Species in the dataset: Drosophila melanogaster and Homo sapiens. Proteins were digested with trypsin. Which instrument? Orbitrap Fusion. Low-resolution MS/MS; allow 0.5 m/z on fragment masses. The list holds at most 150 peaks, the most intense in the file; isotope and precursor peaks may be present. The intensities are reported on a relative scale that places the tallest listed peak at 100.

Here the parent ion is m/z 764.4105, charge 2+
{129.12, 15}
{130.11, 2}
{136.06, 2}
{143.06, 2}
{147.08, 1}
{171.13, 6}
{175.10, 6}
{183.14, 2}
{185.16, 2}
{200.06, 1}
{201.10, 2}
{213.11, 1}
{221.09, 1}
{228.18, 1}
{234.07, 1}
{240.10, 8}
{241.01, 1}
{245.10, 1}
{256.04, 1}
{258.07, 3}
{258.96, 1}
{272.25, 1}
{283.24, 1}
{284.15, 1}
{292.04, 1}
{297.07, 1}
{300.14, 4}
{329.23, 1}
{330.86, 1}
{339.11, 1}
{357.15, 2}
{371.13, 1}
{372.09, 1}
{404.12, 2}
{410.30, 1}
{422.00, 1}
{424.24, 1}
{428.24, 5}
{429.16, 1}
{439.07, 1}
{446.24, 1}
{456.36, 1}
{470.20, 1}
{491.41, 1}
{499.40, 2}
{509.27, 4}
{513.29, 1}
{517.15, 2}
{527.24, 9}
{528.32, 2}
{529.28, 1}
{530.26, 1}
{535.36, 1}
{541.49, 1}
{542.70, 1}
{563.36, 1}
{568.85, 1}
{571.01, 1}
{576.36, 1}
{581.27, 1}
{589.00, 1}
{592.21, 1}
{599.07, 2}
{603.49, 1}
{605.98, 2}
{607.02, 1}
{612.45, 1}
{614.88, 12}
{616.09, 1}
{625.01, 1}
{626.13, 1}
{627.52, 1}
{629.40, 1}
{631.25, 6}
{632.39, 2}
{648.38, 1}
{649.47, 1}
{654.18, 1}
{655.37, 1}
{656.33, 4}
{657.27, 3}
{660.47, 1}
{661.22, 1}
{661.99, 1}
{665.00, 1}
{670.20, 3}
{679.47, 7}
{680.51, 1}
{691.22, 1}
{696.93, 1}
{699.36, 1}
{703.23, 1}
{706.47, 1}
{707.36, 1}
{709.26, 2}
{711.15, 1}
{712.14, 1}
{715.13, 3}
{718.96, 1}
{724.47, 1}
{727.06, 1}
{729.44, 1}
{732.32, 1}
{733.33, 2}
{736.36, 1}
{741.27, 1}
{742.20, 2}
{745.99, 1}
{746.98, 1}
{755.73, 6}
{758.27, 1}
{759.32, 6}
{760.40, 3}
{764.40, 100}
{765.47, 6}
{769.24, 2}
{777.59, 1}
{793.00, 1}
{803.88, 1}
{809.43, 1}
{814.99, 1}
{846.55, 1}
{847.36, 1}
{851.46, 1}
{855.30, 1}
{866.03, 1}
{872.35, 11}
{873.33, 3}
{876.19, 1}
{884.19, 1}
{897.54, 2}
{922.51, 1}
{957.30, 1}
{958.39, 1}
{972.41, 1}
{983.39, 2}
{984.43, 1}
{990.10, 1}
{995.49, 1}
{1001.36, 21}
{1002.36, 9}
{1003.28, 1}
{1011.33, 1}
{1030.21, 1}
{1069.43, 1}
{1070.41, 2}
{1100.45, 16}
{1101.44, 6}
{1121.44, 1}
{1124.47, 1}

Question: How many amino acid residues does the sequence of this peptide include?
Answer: Length: 13 residues.

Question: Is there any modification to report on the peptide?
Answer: No modification to report.

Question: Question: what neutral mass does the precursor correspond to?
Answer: It comes to 1526.806 Da, via (m/z − 1.00728) × 2.

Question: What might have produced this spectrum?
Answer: VAEKVELQNLNDR (99%)

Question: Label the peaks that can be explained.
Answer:
143.06: a2
171.13: b2
175.10: y1
300.14: b3
404.12: y3
428.24: b4
429.16: b4 M+1
509.27: b5-H2O
517.15: y4
527.24: b5
528.32: b5 M+1
614.88: y10^2+
631.25: y5
632.39: y5 M+1
656.33: b6
679.47: y11^2+
715.13: y12^2+
741.27: y6-H2O
742.20: y6-NH3
759.32: y6
760.40: y6 M+1
872.35: y7
873.33: y7 M+1
897.54: b8
1001.36: y8
1002.36: y8 M+1
1100.45: y9
1101.44: y9 M+1

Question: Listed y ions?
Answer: y1, y3, y4, y5, y6, y7, y8, y9, y10, y11 and y12.

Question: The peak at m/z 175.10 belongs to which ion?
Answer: The signal at m/z 175.10 is annotated y1: the last residue (R), charge 1+.